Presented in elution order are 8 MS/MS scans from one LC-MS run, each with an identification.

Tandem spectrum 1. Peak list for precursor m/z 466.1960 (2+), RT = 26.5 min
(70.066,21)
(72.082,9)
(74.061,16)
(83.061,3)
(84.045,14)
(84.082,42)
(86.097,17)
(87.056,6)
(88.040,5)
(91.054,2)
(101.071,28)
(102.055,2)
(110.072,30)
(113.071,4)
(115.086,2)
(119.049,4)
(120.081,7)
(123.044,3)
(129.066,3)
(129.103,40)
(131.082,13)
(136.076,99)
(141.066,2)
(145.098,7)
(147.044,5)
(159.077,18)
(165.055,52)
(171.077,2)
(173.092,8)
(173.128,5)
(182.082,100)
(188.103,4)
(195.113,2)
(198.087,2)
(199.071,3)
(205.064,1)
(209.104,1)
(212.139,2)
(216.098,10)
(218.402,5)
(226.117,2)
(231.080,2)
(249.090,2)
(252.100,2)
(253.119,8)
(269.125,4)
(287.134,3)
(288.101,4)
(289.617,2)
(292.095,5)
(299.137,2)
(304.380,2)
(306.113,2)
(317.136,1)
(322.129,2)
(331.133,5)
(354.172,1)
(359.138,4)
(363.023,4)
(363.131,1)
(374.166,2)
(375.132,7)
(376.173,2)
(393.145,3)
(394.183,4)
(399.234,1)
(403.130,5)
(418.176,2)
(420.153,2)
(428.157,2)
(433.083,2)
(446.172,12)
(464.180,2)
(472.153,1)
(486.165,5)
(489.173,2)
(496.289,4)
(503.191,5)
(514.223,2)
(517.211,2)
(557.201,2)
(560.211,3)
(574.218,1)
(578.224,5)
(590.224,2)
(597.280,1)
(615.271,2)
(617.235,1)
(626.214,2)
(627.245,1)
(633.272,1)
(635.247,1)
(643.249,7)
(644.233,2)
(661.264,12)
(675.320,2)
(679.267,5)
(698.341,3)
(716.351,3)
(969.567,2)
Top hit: ASQSGM(ox)TAY
ID confidence: confident
Other possibilities: nothing close
Molecular formula: C37H58N10O16S
Mass error: +2.3 ppm
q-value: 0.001
Precursor neutral mass: 930.377 Da
Peak labels: 182.082 = y1, 253.119 = y2, 354.172 = y3, 159.077 = b2, 287.134 = b3, 374.166 = b4, 578.224 = b6, 679.267 = b7, 627.245 = y6-H2O, 141.066 = b2-H2O, 269.125 = b3-H2O, 514.223 = b6-CH4SO, 560.211 = b6-H2O, 615.271 = b7-CH4SO, 661.264 = b7-H2O, 131.082 = a2, 288.101 = internal GM(ox)T-H2O, 292.095 = internal SGM(ox), 306.113 = internal GM(ox)T, 393.145 = internal SGM(ox)T, 420.153 = internal QSGM(ox), 74.061 = Imm-T, 84.045 = Imm-Q-NH3, 101.071 = Imm-Q, 136.076 = Imm-Y

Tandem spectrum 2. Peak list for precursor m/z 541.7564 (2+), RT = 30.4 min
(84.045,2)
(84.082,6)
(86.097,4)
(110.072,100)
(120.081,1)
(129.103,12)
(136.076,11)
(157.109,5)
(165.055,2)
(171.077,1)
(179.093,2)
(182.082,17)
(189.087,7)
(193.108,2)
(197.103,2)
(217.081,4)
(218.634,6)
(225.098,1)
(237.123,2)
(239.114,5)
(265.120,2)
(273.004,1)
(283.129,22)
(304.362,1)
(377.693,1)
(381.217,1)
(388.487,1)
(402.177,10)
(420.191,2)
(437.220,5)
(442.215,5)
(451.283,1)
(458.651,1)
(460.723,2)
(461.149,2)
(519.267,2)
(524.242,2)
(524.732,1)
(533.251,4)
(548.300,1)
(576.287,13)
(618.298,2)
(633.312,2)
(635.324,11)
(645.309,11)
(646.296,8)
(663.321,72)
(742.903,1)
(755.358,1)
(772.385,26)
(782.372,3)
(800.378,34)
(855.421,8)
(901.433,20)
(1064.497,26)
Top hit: RNTFGSHTY
ID confidence: confident
Other possibilities: nothing close
Molecular formula: C47H67N15O15
Mass error: +3.8 ppm
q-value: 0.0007
Precursor neutral mass: 1081.498 Da
Peak labels: 182.082 = y1, 283.129 = y2, 420.191 = y3, 519.267 = b4, 576.287 = b5, 663.321 = b6, 800.378 = b7, 901.433 = b8, 265.120 = y2-H2O, 402.177 = y3-H2O, 645.309 = b6-H2O, 646.296 = b6-NH3, 782.372 = b7-H2O, 442.215 = b8-H2O++, 635.324 = a6, 772.385 = a7, 533.251 = p-NH3++, 197.103 = internal SH-CO, 225.098 = internal SH, 239.114 = internal HT, 110.072 = Imm-H, 120.081 = Imm-F, 136.076 = Imm-Y

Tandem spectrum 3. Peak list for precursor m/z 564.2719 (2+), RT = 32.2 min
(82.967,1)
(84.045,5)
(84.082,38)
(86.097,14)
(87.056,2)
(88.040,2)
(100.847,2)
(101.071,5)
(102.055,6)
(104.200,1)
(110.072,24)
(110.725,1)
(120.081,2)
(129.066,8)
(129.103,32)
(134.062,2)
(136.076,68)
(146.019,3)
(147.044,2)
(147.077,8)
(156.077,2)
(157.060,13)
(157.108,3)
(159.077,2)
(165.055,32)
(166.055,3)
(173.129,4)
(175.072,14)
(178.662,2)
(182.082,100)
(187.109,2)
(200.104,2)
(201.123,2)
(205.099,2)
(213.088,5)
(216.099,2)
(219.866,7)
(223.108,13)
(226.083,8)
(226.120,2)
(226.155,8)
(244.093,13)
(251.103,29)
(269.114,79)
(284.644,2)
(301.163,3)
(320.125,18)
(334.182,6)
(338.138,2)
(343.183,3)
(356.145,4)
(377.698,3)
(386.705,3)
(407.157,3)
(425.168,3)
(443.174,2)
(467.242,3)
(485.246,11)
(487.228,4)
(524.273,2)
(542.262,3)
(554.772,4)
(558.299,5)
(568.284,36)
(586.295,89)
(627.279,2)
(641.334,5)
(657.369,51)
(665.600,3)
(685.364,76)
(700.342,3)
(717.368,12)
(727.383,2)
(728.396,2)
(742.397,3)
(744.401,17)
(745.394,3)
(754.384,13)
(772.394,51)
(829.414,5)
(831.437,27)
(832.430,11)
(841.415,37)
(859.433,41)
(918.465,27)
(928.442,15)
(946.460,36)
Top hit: RGSPSTVSSSY
ID confidence: confident
Other possibilities: nothing close
Molecular formula: C46H74N14O19
Mass error: +3.4 ppm
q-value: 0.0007
Precursor neutral mass: 1126.529 Da
Peak labels: 182.082 = y1, 269.114 = y2, 356.145 = y3, 443.174 = y4, 301.163 = b3, 485.246 = b5, 586.295 = b6, 685.364 = b7, 343.183 = b7++, 772.394 = b8, 386.705 = b8++, 859.433 = b9, 946.460 = b10, 251.103 = y2-H2O, 338.138 = y3-H2O, 425.168 = y4-H2O, 467.242 = b5-H2O, 568.284 = b6-H2O, 284.644 = b6-H2O++, 334.182 = b7-H2O++, 754.384 = b8-H2O, 377.698 = b8-H2O++, 841.415 = b9-H2O, 928.442 = b10-H2O, 558.299 = a6, 657.369 = a7, 744.401 = a8, 831.437 = a9, 918.465 = a10, 147.077 = internal SS-CO, 157.060 = internal SS-H2O, 173.129 = internal TV-CO, 175.072 = internal SS, 187.109 = internal VS, 201.123 = internal TV, 136.076 = Imm-Y

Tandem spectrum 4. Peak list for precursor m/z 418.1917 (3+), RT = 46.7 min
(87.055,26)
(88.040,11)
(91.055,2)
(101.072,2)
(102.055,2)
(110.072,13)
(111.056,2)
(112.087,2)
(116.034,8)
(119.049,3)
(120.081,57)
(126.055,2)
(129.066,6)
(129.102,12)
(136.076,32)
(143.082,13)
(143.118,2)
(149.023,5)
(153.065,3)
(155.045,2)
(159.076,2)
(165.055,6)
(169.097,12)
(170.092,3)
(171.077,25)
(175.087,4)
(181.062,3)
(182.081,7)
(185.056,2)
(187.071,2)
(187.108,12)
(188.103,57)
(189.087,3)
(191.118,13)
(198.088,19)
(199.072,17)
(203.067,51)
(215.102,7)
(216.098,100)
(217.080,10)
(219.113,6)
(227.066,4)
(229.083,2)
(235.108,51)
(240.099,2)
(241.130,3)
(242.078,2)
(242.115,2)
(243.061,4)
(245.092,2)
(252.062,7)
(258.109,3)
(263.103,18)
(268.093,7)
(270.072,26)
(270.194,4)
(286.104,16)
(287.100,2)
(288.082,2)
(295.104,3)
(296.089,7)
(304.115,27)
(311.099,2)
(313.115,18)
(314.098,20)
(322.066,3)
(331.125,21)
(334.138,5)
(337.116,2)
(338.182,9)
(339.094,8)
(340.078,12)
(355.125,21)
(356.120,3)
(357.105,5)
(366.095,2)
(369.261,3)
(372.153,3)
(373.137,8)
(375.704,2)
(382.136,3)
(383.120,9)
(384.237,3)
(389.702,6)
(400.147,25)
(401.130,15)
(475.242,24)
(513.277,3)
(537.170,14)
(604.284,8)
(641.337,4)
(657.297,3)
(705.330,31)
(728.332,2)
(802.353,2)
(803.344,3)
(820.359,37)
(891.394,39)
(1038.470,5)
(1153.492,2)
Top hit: VDFADTEHRY
ID confidence: confident
Other possibilities: nothing close
Molecular formula: C55H77N15O19
Mass error: +1.0 ppm
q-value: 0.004
Precursor neutral mass: 1251.553 Da
Peak labels: 182.081 = y1, 338.182 = y2, 475.242 = y3, 604.284 = y4, 705.330 = y5, 820.359 = y6, 891.394 = y7, 1038.470 = y8, 1153.492 = y9, 215.102 = b2, 802.353 = y6-H2O, 187.108 = a2, 334.138 = internal DFA, 88.040 = Imm-D, 102.055 = Imm-E, 110.072 = Imm-H, 112.087 = Imm-R-NH3, 120.081 = Imm-F, 136.076 = Imm-Y

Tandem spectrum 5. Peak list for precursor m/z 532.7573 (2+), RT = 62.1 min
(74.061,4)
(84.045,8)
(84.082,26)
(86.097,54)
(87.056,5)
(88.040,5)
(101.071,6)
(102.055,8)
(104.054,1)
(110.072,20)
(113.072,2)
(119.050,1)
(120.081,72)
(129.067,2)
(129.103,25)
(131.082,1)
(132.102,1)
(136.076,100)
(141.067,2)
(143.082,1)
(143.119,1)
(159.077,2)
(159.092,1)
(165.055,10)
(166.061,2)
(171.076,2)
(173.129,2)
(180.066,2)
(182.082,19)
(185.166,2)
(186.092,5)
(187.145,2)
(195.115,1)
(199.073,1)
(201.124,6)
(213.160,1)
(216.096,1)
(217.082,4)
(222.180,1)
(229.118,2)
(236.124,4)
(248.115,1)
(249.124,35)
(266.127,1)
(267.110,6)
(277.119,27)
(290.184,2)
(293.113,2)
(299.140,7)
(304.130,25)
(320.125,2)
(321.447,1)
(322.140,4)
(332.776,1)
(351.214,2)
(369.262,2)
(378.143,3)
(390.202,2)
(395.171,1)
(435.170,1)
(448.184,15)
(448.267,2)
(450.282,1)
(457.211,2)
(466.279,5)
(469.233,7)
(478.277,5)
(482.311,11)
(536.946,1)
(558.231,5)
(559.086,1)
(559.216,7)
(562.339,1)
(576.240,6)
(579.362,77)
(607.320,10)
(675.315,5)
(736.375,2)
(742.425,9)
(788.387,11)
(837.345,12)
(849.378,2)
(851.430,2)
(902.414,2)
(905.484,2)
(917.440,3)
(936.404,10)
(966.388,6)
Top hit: FELVQHEY
ID confidence: confident
Other possibilities: nothing close
Molecular formula: C50H69N11O15
Mass error: +2.4 ppm
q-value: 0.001
Precursor neutral mass: 1063.500 Da
Peak labels: 182.082 = y1, 448.184 = y3, 576.240 = y4, 675.315 = y5, 788.387 = y6, 917.440 = y7, 277.119 = b2, 390.202 = b3, 293.113 = y2-H2O, 558.231 = y4-H2O, 559.216 = y4-NH3, 736.375 = b6-H2O, 249.124 = a2, 185.166 = internal LV-CO, 213.160 = internal LV, 266.127 = internal QH, 267.110 = internal HE, 395.171 = internal QHE, 478.277 = internal LVQH, 84.045 = Imm-E-H2O, 86.097 = Imm-L/I, 101.071 = Imm-Q, 102.055 = Imm-E, 110.072 = Imm-H, 120.081 = Imm-F, 136.076 = Imm-Y

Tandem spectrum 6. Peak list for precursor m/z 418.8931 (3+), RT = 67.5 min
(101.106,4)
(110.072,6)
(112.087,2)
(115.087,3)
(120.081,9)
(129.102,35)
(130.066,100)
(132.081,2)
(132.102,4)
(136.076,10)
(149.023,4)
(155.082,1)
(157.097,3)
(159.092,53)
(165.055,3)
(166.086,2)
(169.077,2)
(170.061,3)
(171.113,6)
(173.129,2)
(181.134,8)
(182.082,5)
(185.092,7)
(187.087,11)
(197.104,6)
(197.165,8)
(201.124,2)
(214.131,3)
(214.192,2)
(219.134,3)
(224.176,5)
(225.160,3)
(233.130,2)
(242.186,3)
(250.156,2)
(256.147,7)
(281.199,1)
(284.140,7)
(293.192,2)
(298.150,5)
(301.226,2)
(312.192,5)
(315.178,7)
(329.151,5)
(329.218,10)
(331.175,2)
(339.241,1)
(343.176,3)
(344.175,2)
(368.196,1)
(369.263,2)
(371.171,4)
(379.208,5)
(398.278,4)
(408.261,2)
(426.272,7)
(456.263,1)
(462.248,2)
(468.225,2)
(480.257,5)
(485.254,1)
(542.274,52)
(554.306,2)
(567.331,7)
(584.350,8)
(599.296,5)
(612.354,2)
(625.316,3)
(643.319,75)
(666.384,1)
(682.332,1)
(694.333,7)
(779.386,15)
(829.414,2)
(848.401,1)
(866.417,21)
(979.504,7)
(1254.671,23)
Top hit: KISPWTGRFY
ID confidence: confident
Other possibilities: nothing close
Molecular formula: C61H87N15O14
Mass error: +1.4 ppm
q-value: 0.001
Precursor neutral mass: 1253.657 Da
Peak labels: 182.082 = y1, 329.151 = y2, 485.254 = y3, 542.274 = y4, 643.319 = y5, 242.186 = b2, 329.218 = b3, 426.272 = b4, 612.354 = b5, 468.225 = y3-NH3, 625.316 = y5-H2O, 224.176 = b2-H2O, 225.160 = b2-NH3, 312.192 = b3-NH3, 408.261 = b4-H2O, 101.106 = a1, 214.192 = a2, 301.226 = a3, 398.278 = a4, 1254.671 = p, 157.097 = internal SP-CO, 173.129 = internal IS-CO, 185.092 = internal SP, 201.124 = internal IS, 214.131 = internal GR, 256.147 = internal PW-CO, 284.140 = internal PW, 315.178 = internal TGR, 371.171 = internal SPW, 462.248 = internal TGRF, 112.087 = Imm-R-NH3, 120.081 = Imm-F, 136.076 = Imm-Y, 159.092 = Imm-W

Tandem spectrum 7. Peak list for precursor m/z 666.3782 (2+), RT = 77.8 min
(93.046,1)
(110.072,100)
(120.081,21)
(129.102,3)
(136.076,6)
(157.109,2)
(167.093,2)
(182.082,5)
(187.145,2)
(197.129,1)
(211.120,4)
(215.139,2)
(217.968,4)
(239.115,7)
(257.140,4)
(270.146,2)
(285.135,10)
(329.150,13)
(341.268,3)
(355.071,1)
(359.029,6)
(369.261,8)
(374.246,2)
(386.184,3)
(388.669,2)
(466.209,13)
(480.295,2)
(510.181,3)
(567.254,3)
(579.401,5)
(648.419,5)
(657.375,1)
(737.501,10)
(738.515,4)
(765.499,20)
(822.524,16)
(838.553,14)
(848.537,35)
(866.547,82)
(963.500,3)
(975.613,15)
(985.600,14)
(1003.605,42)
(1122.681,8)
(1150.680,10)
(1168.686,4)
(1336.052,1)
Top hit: RVLPLSVTHFY
ID confidence: confident
Other possibilities: nothing close
Molecular formula: C64H98N16O15
Mass error: +1.6 ppm
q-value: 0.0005
Precursor neutral mass: 1330.742 Da
Peak labels: 182.082 = y1, 329.150 = y2, 466.209 = y3, 567.254 = y4, 963.500 = y8, 369.261 = b3, 579.401 = b5, 765.499 = b7, 866.547 = b8, 1003.605 = b9, 1150.680 = b10, 648.419 = b6-H2O, 374.246 = b7-H2O++, 848.537 = b8-H2O, 985.600 = b9-H2O, 341.268 = a3, 737.501 = a7, 838.553 = a8, 975.613 = a9, 1122.681 = a10, 657.375 = p-H2O++, 211.120 = internal TH-CO, 239.115 = internal TH, 257.140 = internal HF-CO, 285.135 = internal HF, 386.184 = internal THF, 110.072 = Imm-H, 120.081 = Imm-F, 136.076 = Imm-Y

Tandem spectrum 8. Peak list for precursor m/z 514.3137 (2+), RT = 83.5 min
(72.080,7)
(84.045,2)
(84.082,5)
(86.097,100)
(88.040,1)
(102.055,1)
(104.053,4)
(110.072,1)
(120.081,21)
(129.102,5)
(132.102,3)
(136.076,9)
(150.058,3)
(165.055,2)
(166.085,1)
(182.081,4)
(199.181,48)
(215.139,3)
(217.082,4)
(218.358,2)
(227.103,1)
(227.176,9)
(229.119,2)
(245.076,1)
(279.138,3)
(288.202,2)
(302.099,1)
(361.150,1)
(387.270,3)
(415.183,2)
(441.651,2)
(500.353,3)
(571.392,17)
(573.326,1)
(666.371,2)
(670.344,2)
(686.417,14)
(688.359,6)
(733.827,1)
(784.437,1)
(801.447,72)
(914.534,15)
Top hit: IIDDALVRL
ID confidence: confident
Other possibilities: nothing close
Molecular formula: C46H82N12O14
Mass error: +5.3 ppm
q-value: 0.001
Precursor neutral mass: 1026.613 Da
Peak labels: 132.102 = y1, 288.202 = y2, 387.270 = y3, 500.353 = y4, 571.392 = y5, 686.417 = y6, 801.447 = y7, 914.534 = y8, 227.176 = b2, 199.181 = a2, 229.119 = internal ID, 302.099 = internal DDA, 415.183 = internal IDDA, 72.080 = Imm-V, 86.097 = Imm-L/I, 88.040 = Imm-D

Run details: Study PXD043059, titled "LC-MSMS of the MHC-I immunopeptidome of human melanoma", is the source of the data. The biological material was derived from Homo sapiens. Conditions of this sample: extract: MHC class I immunoprecipitated peptides. Data were acquired on peptides that had not been treated with a protease. Acquisition instrument: orbitrap.